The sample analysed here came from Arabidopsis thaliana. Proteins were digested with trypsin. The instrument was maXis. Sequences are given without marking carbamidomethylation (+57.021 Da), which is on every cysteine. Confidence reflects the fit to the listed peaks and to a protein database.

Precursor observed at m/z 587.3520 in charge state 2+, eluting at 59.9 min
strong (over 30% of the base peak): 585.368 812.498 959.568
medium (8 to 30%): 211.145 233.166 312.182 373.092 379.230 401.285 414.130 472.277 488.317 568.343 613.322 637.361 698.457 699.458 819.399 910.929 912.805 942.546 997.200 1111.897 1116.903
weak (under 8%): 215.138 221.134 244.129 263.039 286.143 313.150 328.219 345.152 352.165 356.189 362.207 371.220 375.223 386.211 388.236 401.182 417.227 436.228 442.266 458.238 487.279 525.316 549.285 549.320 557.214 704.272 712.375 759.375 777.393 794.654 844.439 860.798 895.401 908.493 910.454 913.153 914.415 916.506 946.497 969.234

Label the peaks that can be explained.
y3 +IIR 401.285 | y4 +S 488.317 | y5 +P 585.368 | y6 +L 698.457 | y7 +N 812.498 | y8 +F 959.568 | b2 +TL 215.138 | b3 +F 362.207 | y5-NH3 568.343 | y8-NH3 942.546 | b4-H2O 458.238 | int. LP 211.145

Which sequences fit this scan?
TLFNLPSIIR
Assignment confidence: high, 99%
Competing matches: none found

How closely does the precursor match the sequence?
Compared with the calculated m/z (587.3531), the error amounts to -2.0 ppm.

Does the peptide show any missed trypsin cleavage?
It has none.

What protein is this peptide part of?
Exocyst complex component SEC5A (SEC5A, Q8S3U9), residues 348 to 357 (other genes whose proteins hold it: 8).

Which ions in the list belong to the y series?
y3, y4, y5, y6, y7 and y8.